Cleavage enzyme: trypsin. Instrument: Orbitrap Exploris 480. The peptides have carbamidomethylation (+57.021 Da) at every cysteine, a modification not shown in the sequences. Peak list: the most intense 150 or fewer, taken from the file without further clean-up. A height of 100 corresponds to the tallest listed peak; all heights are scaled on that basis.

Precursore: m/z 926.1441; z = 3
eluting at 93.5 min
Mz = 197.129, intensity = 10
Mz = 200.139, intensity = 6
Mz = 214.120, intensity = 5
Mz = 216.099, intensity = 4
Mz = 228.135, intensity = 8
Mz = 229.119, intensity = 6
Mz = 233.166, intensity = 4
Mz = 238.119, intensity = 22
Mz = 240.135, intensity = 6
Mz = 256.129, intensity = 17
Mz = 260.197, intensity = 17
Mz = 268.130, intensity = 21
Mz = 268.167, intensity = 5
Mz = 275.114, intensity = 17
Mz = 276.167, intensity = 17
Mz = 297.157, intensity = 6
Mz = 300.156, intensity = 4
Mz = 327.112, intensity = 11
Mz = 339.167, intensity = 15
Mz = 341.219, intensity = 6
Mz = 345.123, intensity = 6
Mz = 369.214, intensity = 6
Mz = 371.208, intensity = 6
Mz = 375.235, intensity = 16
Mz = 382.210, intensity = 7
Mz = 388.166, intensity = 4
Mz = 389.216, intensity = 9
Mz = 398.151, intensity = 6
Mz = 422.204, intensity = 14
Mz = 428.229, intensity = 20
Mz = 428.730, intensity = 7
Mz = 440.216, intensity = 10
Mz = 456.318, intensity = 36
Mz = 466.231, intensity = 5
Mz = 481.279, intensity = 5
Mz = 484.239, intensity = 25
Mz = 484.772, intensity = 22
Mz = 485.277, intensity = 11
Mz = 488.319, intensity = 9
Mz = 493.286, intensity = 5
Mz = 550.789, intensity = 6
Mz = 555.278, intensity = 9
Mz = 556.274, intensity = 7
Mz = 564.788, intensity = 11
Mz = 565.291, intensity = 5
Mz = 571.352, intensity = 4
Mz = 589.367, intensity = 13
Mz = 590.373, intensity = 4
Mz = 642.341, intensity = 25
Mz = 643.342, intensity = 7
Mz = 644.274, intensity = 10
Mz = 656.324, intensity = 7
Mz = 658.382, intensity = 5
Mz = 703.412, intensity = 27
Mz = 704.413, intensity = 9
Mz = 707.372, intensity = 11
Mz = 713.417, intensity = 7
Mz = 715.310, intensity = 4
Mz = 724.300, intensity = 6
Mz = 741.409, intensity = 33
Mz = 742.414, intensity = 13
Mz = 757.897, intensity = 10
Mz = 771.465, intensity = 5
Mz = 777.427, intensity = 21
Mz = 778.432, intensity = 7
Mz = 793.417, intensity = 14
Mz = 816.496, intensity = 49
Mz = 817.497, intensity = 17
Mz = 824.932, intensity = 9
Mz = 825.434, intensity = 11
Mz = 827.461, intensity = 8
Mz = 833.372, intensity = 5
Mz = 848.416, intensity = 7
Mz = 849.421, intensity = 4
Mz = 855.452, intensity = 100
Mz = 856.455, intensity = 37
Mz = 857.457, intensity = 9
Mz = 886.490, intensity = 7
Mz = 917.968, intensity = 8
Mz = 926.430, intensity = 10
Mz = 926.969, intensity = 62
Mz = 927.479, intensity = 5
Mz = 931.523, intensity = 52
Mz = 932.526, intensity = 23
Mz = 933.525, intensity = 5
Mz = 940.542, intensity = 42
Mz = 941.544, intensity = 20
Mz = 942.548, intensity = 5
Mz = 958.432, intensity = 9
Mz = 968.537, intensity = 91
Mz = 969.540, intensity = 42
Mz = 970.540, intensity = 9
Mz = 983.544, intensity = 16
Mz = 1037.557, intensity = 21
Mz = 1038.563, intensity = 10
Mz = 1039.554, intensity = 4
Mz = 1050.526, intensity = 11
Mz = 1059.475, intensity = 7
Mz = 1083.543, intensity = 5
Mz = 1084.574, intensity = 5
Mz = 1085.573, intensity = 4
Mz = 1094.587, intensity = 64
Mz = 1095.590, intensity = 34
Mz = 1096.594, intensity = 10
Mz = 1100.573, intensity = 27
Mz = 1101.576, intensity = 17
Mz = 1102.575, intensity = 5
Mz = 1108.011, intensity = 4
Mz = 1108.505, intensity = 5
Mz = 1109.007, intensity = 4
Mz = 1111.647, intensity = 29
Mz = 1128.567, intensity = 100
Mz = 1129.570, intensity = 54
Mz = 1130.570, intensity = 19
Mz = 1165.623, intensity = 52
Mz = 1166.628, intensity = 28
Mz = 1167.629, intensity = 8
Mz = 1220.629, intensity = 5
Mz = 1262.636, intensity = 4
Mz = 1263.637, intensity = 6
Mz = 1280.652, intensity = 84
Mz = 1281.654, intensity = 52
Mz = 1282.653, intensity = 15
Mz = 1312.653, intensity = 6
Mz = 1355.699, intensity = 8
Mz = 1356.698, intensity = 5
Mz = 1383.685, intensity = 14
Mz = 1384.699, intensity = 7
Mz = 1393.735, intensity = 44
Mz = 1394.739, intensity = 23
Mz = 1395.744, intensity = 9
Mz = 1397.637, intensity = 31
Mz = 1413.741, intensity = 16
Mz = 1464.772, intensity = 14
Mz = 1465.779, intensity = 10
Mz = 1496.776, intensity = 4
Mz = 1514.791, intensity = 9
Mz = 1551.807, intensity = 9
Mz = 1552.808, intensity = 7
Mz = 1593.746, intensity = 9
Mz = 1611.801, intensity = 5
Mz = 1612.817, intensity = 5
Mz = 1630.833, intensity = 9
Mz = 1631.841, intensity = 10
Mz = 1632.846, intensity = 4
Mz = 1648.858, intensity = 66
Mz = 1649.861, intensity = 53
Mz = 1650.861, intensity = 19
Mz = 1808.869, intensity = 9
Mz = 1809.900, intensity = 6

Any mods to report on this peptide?
No, there is none to report.

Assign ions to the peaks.
197.129 is int PV, 200.139 is int NI-CO, 214.120 is int VN, 216.099 is int NT, 228.135 is int NI, 229.119 is int LD, 238.119 is int PSA-H2O, 256.129 is int PSA, 276.167 is y2, 300.156 is int ALD, 327.112 is int CPS-H2O, 345.123 is int CPS, 369.214 is int PSAL, 371.208 is b7++, 375.235 is y3, 388.166 is int NIC, 428.229 is b8++, 428.730 is b8++ M+1, 484.239 is int PSALD, 484.772 is b9++, 485.277 is b9++ M+1, 488.319 is y4, 555.278 is int PSALDA, 564.788 is b10++, 565.291 is b10++ M+1, 571.352 is y5-H2O, 589.367 is y5, 590.373 is y5 M+1, 642.341 is b6, 643.342 is b6 M+1, 703.412 is y6, 704.413 is y6 M+1, 713.417 is a7, 741.409 is b7, 742.414 is b7 M+1, 816.496 is y7, 817.497 is y7 M+1, 824.932 is y15++, 825.434 is y15++ M+1, 827.461 is a8, 855.452 is b8, 856.455 is b8 M+1, 857.457 is b8 M+2, 931.523 is y8, 932.526 is y8 M+1, 933.525 is y8 M+2, 940.542 is a9, 941.544 is a9 M+1, 942.548 is a9 M+2, 968.537 is b9, 969.540 is b9 M+1, 970.540 is b9 M+2, 1094.587 is y9, 1095.590 is y9 M+1, 1096.594 is y9 M+2, 1100.573 is a10, 1101.576 is a10 M+1, 1102.575 is a10 M+2, 1128.567 is b10, 1129.570 is b10 M+1, 1130.570 is b10 M+2, 1165.623 is y10, 1166.628 is y10 M+1, 1167.629 is y10 M+2, 1262.636 is y11-H2O, 1263.637 is y11-H2O M+1, 1280.652 is y11, 1281.654 is y11 M+1, 1282.653 is y11 M+2, 1312.653 is b12, 1355.699 is a13, 1356.698 is a13 M+1, 1383.685 is b13, 1384.699 is b13 M+1, 1393.735 is y12, 1394.739 is y12 M+1, 1395.744 is y12 M+2, 1464.772 is y13, 1465.779 is y13 M+1, 1496.776 is b14, 1551.807 is y14, 1552.808 is y14 M+1, 1611.801 is b15, 1612.817 is b15 M+1, 1630.833 is y15-H2O, 1631.841 is y15-NH3, 1632.846 is y15-NH3 M+1, 1648.858 is y15, 1649.861 is y15 M+1, 1650.861 is y15 M+2

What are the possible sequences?
RPVMSAVNICPSALDAYDLNTLVTR, 99%

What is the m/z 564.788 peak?
m/z 564.788 is due to b10++, that is, the first 10 residues (RPVMSAVNIC), charge 2+.

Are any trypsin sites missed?
None were missed.